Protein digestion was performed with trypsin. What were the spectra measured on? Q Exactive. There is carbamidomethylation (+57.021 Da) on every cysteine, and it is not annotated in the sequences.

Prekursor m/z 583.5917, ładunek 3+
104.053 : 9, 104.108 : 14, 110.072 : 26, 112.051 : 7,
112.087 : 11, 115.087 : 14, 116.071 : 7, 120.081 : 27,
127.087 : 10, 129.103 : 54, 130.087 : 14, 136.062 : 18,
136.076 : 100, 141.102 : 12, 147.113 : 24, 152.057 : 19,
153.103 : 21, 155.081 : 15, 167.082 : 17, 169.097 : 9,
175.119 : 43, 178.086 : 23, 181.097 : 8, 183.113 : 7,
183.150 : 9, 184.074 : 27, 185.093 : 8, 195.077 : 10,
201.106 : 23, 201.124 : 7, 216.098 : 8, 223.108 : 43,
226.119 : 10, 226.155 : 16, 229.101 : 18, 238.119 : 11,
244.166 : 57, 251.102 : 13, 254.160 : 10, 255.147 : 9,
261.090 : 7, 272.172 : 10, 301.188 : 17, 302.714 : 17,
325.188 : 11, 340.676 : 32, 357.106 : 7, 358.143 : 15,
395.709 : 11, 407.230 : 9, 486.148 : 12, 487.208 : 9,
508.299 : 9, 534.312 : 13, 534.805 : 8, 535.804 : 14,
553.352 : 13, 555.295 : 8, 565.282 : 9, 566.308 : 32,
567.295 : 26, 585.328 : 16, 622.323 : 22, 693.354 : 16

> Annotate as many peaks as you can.
y1 +K 147.113; y2 +P 244.166; y3 +Y 407.230; y5 +SQ 622.323; y6 +A 693.354; y7^2 +P 395.709; b2 +YS 251.102; y1-H2O 129.103; y1-NH3 130.087; y2-H2O 226.155; a2 223.108; internal PME 358.143; immonium M 104.053; immonium Y 136.076

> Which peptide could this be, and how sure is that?
YSPMEALS(ph)PASQYPK (prob. 0.98)